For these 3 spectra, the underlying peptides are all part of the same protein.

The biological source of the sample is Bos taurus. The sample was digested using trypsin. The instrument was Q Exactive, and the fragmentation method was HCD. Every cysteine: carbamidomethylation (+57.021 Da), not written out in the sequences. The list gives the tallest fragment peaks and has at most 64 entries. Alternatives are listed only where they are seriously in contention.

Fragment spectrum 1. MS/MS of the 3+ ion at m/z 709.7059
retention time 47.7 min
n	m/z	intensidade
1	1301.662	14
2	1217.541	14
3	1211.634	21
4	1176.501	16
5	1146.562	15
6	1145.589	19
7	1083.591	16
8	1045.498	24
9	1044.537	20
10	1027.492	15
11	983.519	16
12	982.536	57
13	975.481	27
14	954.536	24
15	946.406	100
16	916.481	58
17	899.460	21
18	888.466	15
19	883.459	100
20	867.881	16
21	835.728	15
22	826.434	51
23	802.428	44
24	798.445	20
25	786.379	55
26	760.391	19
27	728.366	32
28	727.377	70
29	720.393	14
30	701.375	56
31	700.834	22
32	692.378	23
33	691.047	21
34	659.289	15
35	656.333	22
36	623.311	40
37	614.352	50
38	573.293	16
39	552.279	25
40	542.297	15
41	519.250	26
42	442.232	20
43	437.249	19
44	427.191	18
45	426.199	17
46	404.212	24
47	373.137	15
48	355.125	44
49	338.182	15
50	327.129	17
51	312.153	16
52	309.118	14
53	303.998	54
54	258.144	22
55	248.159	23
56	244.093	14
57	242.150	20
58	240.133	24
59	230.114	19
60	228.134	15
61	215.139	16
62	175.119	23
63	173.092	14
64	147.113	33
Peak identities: 147.113 -> y1, 228.134 -> internal-AVG, 230.114 -> internal-TQ, 242.150 -> internal-LGA, 258.144 -> y2-H2O, 404.212 -> y4, 442.232 -> b8(2+), 542.297 -> b10(2+), 573.293 -> y11(2+), 614.352 -> y6, 656.333 -> b5, 701.375 -> y7, 727.377 -> b6, 798.445 -> a7, 802.428 -> y8, 826.434 -> b7, 883.459 -> b8, 899.460 -> y9-NH3, 916.481 -> y9, 954.536 -> a9, 982.536 -> b9, 1027.492 -> y10-NH3, 1044.537 -> y10, 1083.591 -> b10, 1145.589 -> y11, 1211.634 -> b11, 1301.662 -> y13
Best hit: RLEEQAVGVTQNTSPLGAEK
Estimated probability: 0.99
Another precursor seems to contribute: EAGDVCYADVYR (2+), giving 175.119 -> y1, 338.182 -> y2, 373.137 -> b4, 437.249 -> y3, 552.279 -> y4, 623.311 -> y5, 786.379 -> y6, 946.406 -> y7

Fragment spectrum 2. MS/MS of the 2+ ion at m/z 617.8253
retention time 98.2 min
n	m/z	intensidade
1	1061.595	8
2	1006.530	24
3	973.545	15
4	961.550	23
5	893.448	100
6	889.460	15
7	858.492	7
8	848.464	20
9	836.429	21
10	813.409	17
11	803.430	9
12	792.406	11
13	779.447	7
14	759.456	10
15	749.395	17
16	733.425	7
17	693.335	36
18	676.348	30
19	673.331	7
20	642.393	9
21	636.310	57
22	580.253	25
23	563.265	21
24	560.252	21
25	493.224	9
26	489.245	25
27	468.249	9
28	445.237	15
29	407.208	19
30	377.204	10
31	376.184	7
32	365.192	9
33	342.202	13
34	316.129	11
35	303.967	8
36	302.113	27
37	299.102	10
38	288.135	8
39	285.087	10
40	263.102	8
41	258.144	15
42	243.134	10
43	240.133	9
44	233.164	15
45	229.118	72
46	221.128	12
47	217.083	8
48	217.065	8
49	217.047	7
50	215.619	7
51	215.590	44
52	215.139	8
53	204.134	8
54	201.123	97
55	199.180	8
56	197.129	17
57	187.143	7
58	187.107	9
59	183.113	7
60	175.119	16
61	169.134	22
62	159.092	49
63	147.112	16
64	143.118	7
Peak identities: 175.119 -> y1, 201.123 -> a2, 229.118 -> b2, 240.133 -> internal-LGS-H2O, 258.144 -> internal-LGS, 342.202 -> b3, 468.249 -> b5-H2O, 489.245 -> y4, 636.310 -> y5, 749.395 -> y6, 803.430 -> b8, 836.429 -> y7, 893.448 -> y8, 1006.530 -> y9
Best hit: DLLGSIFGQER
Estimated probability: 0.99

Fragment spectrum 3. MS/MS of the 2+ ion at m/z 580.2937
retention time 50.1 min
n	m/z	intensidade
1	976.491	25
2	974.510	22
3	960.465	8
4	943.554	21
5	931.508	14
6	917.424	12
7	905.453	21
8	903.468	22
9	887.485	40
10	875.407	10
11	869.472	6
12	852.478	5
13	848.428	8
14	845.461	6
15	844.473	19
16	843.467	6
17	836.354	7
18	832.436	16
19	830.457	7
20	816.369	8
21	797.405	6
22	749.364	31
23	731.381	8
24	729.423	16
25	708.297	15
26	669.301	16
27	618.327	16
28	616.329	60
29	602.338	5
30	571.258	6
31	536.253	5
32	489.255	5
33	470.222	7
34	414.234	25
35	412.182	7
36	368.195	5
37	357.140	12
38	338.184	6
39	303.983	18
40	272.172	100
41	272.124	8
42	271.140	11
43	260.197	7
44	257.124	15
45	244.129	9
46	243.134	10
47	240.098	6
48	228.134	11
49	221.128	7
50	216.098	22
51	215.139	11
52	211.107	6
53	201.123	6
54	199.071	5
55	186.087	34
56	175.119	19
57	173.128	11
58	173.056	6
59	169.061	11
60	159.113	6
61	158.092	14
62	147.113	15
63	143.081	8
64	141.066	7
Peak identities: 158.092 -> a2, 169.061 -> b2-NH3, 175.119 -> y1, 186.087 -> b2, 240.098 -> b3-NH3, 244.129 -> internal-AAT, 257.124 -> b3, 412.182 -> b5-NH3, 489.255 -> y3, 602.338 -> y4, 731.381 -> y5, 832.436 -> y6, 903.468 -> y7, 974.510 -> y8
Best hit: NAAATELWQR
Estimated probability: 0.90
Another precursor seems to contribute: DGVGTLPGSDLK (2+), giving 147.113 -> y1, 173.056 -> b2, 260.197 -> y2, 272.124 -> b3, 616.329 -> y6, 830.457 -> y8, 887.485 -> y9

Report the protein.
Nesprin-3 (SYNE3, A0AAA9SDZ4).

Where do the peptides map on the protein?
RLEEQAVGVTQNTSPLGAEK (388-407), NAAATELWQR (545-554), DLLGSIFGQER (614-624).

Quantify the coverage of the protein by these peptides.
4% (41 of 1086 residues).